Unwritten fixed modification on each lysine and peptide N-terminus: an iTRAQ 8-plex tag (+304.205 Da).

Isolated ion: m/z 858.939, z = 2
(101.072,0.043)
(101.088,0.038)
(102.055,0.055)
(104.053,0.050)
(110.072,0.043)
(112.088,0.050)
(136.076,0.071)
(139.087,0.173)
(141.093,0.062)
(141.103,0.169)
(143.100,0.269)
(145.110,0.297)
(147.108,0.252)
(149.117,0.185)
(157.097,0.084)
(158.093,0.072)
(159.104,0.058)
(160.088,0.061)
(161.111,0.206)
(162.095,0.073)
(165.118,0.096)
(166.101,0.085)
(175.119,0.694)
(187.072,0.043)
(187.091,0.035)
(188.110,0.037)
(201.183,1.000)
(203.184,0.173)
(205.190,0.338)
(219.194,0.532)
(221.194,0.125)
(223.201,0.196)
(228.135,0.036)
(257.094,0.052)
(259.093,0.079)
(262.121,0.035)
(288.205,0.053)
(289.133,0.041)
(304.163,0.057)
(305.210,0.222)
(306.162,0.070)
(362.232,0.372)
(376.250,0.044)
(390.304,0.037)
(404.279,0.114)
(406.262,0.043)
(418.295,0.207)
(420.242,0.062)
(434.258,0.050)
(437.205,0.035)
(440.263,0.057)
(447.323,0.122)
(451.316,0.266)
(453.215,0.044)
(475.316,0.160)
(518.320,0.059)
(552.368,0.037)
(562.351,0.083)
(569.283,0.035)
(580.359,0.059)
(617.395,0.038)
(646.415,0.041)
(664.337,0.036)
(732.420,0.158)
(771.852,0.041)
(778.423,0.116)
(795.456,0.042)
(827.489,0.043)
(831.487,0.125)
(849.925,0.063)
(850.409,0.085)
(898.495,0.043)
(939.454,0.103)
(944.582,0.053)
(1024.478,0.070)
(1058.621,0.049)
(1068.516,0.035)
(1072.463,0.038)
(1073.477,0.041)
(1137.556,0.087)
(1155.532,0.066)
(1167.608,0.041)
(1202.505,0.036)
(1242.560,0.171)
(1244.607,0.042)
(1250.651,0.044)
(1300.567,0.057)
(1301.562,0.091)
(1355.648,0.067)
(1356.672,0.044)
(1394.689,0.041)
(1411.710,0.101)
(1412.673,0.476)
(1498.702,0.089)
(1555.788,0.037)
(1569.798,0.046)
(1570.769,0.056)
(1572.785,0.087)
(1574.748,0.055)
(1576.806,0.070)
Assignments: [(175.119, "y1"), (306.162, "y2"), (437.205, "y3"), (664.337, "y5"), (939.454, "y7"), (1068.516, "y8"), (1155.532, "y9"), (1242.560, "y10"), (1355.648, "y11"), (362.232, "b1"), (475.316, "b2"), (562.351, "b3"), (778.423, "b5"), (1167.608, "b8"), (1411.710, "b10"), (158.093, "y1-NH3"), (289.133, "y2-NH3"), (1394.689, "b10-NH3"), (447.323, "a2"), (849.925, "precursor-H2O 2+"), (101.072, "imm. Q"), (102.055, "imm. E"), (104.053, "imm. M"), (112.088, "imm. R-NH3")]
Peptide candidates:
1) GISSEFQNLMMR	99%
PTMs: only the fixed ones
Chemical formula: C66[13C]7H121N20[15N]O22S2
Bond coverage: 10 of 11
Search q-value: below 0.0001

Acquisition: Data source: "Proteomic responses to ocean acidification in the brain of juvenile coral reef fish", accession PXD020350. Sample: Acanthochromis polyacanthus. Sample conditions: material: whole brain; time: juvenile, 5 weeks old; extract: protein, tryptic peptides, SCX fractionated; mixed channels: control and elevated CO2 (short-term, long-term, inter-generational) for sensitive and tolerant parental phenotypes. Cleavage enzyme: trypsin. Spectra were acquired on Q Exactive HF.